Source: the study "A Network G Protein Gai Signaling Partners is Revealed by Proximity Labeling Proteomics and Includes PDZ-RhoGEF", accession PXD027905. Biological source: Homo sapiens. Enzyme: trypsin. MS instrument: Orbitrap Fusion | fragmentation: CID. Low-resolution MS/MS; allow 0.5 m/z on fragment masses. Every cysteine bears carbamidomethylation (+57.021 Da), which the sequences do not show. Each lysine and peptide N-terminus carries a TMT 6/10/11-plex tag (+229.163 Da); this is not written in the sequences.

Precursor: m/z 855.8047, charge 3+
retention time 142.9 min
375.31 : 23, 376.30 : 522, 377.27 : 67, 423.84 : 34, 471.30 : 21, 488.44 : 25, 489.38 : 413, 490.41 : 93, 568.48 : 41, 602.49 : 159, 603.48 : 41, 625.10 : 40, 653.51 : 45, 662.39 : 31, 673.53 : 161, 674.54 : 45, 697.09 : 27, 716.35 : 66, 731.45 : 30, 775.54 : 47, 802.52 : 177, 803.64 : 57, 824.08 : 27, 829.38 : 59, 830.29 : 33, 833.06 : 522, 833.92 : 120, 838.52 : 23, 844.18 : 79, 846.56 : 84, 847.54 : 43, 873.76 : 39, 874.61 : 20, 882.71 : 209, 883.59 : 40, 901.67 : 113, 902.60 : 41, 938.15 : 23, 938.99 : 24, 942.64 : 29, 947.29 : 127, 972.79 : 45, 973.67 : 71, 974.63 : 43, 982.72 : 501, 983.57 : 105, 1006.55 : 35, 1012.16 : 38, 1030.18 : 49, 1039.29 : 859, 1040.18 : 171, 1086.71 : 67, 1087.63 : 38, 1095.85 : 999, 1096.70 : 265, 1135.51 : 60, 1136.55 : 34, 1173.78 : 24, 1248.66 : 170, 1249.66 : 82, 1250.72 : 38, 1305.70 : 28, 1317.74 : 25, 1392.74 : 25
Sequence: TALM[+15.9949]LACEIGSSNAVEALIK
Reliability: secure, 99%
Lower-ranked matches: none found
Elemental formula: C105[13C]8H195N25[15N]2O35S2
Bonds covered: 16 of 19
From protein: Ankycorbin (RAI14, Q9P0K7)
Position in protein: 187-206
Neutral mass: 2564.392 Da
Ions assigned:
mz,ion
1095.85,b19^2
1039.29,b18^2
833.06,b14^2
376.30,y1
982.72,b17^2
489.38,y2
882.71,b15^2
802.52,y5
1248.66,b9
673.53,y4
602.49,y3
947.29,b16^2
901.67,y6
490.41,y2+i
846.56,b6
1249.66,b9+i
1086.71,y8
377.27,y1+i
1135.51,b8
803.64,y5+i
775.54,b5
674.54,y4+i
972.79,y7
653.51,b10^2
847.54,b6+i
603.48,y3+i
902.60,y6+i
1087.63,y8+i
1006.55,b7
1136.55,b8+i
662.39,b4
1305.70,b10
697.09,b11^2
1392.74,b11
1317.74,y11
1173.78,y9